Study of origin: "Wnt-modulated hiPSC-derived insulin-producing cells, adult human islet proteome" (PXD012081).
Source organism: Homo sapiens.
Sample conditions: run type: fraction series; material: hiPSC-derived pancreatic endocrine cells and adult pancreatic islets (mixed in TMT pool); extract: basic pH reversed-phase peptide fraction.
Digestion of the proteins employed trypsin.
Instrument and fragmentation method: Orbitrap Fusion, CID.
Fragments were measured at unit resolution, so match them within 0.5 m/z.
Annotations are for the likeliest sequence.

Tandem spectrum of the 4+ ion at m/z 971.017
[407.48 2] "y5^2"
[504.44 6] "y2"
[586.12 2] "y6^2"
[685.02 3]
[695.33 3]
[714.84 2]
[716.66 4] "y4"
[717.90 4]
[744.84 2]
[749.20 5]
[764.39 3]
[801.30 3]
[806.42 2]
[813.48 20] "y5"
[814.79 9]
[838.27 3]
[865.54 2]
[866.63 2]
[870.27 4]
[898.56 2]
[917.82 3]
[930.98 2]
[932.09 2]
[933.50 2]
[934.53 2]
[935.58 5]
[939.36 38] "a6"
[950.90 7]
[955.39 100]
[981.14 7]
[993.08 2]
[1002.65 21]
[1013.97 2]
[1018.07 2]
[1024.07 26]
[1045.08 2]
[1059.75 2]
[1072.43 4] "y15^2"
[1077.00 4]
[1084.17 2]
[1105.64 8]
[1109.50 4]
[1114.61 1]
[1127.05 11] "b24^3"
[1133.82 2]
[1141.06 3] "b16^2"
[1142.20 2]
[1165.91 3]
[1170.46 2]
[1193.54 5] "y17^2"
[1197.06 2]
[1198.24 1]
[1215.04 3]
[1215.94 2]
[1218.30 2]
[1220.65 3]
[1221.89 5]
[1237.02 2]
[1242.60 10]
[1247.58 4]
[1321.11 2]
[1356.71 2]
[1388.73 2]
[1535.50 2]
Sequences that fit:
1) [TMT6plex]-AM[Oxidation]EEM[Oxidation]NGK[TMT6plex]DLEGENIEIVFAK[TMT6plex]PPDQK[TMT6plex]	high
Modified residues: a TMT 6/10/11-plex tag on the N-terminus, oxidation on M2, oxidation on M5, a TMT 6/10/11-plex tag on K8, a TMT 6/10/11-plex tag on K21 and a TMT 6/10/11-plex tag on K26 | Formula: C158[13C]16H282N36[15N]4O54S2 | Protein match: Heterogeneous nuclear ribonucleoprotein Q (SYNCRIP, O60506) | Taxon: Homo sapiens | Order taken from the database: A1-D9, L10-E11, G12-E16, I17-A20, P23-D24, Q25-K26